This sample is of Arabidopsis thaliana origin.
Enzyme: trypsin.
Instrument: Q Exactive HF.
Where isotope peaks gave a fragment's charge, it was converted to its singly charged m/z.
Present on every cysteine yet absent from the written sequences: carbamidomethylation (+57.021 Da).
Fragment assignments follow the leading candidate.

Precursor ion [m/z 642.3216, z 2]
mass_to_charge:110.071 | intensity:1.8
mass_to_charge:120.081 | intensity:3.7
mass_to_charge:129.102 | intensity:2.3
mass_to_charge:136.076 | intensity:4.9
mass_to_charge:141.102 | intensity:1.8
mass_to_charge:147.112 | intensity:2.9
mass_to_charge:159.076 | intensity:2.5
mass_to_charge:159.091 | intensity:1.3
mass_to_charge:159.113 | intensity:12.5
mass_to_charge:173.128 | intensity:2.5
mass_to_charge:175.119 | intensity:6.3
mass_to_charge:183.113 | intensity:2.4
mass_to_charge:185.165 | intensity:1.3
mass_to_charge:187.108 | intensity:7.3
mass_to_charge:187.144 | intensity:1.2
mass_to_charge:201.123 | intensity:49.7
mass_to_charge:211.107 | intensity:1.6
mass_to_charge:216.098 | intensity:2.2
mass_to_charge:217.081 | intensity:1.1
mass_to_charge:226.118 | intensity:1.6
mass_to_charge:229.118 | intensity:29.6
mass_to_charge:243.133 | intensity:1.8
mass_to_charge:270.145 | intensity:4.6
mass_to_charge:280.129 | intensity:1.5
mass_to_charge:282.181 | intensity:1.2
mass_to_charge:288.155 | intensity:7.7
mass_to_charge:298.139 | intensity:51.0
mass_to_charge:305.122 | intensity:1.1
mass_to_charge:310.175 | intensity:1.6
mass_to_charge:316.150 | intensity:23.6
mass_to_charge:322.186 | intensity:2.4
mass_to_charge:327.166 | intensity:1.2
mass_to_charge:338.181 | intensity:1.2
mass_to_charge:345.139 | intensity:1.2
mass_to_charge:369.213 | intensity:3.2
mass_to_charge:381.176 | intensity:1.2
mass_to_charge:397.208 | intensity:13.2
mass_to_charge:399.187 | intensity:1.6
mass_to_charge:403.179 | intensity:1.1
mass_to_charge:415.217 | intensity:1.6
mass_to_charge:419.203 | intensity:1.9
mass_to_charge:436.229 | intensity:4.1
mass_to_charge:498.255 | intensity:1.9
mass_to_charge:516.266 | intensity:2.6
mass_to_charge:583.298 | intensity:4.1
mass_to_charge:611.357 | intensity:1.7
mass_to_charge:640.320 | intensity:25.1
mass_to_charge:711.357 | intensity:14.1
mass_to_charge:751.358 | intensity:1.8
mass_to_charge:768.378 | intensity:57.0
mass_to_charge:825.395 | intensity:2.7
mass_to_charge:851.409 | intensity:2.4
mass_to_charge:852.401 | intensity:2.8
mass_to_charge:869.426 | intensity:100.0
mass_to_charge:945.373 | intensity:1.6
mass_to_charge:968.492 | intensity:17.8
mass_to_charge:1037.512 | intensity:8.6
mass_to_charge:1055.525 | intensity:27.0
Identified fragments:
| m/z | ion |
|---|---|
| 175.119 | y1 |
| 322.186 | y2 |
| 436.229 | y3 |
| 583.298 | y4 |
| 640.320 | y5 |
| 711.357 | y6 |
| 768.378 | y7 |
| 869.426 | y8 |
| 968.492 | y9 |
| 1055.525 | y10 |
| 229.118 | b2 |
| 316.150 | b3 |
| 415.217 | b4 |
| 516.266 | b5 |
| 419.203 | y3-NH3 |
| 751.358 | y7-NH3 |
| 851.409 | y8-H2O |
| 852.401 | y8-NH3 |
| 1037.512 | y10-H2O |
| 211.107 | b2-H2O |
| 298.139 | b3-H2O |
| 397.208 | b4-H2O |
| 498.255 | b5-H2O |
| 201.123 | a2 |
| 288.155 | a3 |
| 159.076 | int TG |
| 159.113 | int SV-CO |
| 187.108 | int SV |
| 120.081 | F immonium |
Best candidate: DLSVTGAGFNFR 0.99
PTMs: none | Chemical formula: C57H86N16O18 | Calculated monoisotopic mass: 1282.6306 Da | Mass error: -1.5 ppm | Cleavages seen: 10 of 11 | Observed mass: 1282.629 Da | Order taken from the database: D1-L2